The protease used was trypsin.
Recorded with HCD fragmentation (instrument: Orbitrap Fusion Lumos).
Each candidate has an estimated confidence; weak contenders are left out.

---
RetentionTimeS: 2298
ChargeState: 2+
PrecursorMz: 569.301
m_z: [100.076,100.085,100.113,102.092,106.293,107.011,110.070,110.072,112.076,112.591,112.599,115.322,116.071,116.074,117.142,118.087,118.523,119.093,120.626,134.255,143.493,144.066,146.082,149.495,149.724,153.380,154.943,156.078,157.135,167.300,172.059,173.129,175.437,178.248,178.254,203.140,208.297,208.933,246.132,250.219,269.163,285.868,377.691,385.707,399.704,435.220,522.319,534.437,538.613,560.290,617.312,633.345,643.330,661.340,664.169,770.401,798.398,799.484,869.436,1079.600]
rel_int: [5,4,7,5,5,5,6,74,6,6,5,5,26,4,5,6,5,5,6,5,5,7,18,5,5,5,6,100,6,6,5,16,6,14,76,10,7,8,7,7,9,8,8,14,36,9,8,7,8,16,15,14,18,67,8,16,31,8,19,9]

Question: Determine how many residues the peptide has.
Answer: 8 residues long.

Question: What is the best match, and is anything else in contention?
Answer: [+229.1629]-ENSTHALH
Confidence in the match: 0.95

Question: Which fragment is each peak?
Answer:
156.08  y1
269.16  y2
560.29  b3
661.34  b4
798.40  b5
399.70  b5²⁺
869.44  b6
435.22  b6²⁺
643.33  b4-H2O
633.35  a4
770.40  a5
110.07  imm H

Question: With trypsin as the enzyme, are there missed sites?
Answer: Zero missed sites.